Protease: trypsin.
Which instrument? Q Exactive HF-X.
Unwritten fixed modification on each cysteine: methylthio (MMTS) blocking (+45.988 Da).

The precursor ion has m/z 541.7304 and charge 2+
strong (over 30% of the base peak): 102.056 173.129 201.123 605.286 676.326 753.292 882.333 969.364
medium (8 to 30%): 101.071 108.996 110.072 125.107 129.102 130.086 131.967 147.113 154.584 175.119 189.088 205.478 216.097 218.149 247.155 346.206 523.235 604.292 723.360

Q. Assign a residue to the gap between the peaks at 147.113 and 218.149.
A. The observed gap, 71.036, agrees with the residue mass of alanine (A), 71.037.

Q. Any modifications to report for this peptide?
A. No, none to report.

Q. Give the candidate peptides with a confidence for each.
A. LSECEEQAK
Confidence in the match: very high, 99%

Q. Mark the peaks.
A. y8 969.364, y7 882.333, y6 753.292, a2 173.129, b2 201.123, E immonium 102.056, y1-18 129.102, y1-17 130.086, y2 218.149, y1 147.113, y3 346.206, y5 604.292, Q immonium 101.071

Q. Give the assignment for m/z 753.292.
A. m/z 753.292 is y6: the last 6 residues (CEEQAK), charge 1+.